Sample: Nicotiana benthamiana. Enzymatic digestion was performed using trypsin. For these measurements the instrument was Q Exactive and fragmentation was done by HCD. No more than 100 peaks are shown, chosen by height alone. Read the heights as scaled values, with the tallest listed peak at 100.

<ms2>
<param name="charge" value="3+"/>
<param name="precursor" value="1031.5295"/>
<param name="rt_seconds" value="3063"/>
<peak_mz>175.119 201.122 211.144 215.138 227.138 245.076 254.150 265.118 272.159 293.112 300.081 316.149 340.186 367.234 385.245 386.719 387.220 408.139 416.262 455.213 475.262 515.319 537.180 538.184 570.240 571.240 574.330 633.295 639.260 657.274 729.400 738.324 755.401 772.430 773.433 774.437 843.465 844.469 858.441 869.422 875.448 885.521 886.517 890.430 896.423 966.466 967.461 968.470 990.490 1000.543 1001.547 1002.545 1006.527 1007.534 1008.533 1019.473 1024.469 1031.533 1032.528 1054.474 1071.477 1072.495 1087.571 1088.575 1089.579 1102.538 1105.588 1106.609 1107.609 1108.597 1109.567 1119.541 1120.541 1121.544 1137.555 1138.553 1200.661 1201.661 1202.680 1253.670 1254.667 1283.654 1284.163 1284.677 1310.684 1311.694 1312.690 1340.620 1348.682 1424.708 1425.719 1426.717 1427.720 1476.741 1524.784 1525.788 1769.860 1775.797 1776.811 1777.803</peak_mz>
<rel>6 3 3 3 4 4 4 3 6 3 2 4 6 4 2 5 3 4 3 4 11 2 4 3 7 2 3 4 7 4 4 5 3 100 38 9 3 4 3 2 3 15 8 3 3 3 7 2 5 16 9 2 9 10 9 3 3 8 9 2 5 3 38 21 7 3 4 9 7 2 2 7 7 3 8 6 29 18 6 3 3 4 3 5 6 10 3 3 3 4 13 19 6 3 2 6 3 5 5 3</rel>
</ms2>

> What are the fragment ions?
y(1) (175.119), internal IS (201.122), internal PL (211.144), internal IT (215.138), internal ED (245.076), b(3)-H2O (254.150), b(3) (272.159), internal ISD (316.149), internal PLE (340.186), b(4)-H2O (367.234), b(4) (385.245), y(7)²⁺ (386.719), y(7)²⁺ 13C (387.220), internal PLED (455.213), y(4) (475.262), internal PLEDD (570.240), internal PLEDD 13C (571.240), y(5) (574.330), internal PLEDDS (657.274), b(7)-H2O (729.400), y(7)-NH3 (755.401), y(7) (772.430), y(7) 13C (773.433), y(7) 13C2 (774.437), b(8)-NH3 (858.441), y(8) (885.521), y(8) 13C (886.517), b(9) (990.490), y(9) (1000.543), y(9) 13C (1001.547), y(9) 13C2 (1002.545), y(10) (1087.571), y(10) 13C (1088.575), y(10) 13C2 (1089.579), a(10) (1109.567), b(10)-H2O (1119.541), b(10)-NH3 (1120.541), b(10)-NH3 13C (1121.544), b(10) (1137.555), b(10) 13C (1138.553), y(11) (1200.661), y(11) 13C (1201.661), b(13) (1476.741), b(16)-H2O (1775.797), b(16)-H2O 13C (1776.811), b(16)-H2O 13C2 (1777.803)

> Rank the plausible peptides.
GITINTFQDFPLEDDSVISDIPTVSNVR - 90%